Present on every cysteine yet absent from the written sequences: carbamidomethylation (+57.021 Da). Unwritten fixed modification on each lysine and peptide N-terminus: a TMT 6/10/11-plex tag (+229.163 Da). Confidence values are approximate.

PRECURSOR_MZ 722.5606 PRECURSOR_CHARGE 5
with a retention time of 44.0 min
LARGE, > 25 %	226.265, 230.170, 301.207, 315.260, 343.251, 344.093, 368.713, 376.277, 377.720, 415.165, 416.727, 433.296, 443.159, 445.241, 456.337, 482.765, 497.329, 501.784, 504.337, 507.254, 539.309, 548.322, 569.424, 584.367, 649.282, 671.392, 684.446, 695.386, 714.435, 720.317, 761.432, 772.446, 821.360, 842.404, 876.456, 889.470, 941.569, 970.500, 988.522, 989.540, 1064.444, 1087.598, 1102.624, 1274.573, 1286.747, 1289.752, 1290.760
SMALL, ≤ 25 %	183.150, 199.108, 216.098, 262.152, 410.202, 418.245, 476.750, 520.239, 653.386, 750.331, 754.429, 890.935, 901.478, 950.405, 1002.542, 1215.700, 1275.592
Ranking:
#1 APVSSTESVIQSNTPTPPPSQPLNETAEEESR (confidence 0.99)
Bond coverage: 18 of 31; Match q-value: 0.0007; Protein: Echinoderm microtubule-associated protein-like 4 (EML4, Q9HC35); Order not fixed by the main ion series: P2-V3, I10-T16, P18-Q21, P22-L23, S31-R32
Assignments: 230.170 = intact tag; 262.152 = y(2); 301.207 = b(1); 410.202 = internal PPSQ; 497.329 = b(3); 507.254 = internal PPPSQ; 520.239 = y(4); 584.367 = b(4); 649.282 = y(5); 653.386 = b(5)-H2O; 671.392 = b(5); 720.317 = y(6); 754.429 = b(6)-H2O; 772.446 = b(6); 821.360 = y(7); 842.404 = y(15)^2+; 890.935 = y(16)^2+; 901.478 = b(7); 950.405 = y(8); 970.500 = b(8)-H2O; 988.522 = b(8); 1064.444 = y(9); 1087.598 = b(9); 1274.573 = y(11)

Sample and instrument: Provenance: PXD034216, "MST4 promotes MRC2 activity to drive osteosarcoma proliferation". Biological source: Homo sapiens. Sample details: strain: SaOS-2; material: osteosarcoma cells; tmt mix: MST4 overexpression and empty vector control, three replicates each. The protease here was trypsin. Spectra were recorded on Orbitrap Fusion using HCD fragmentation.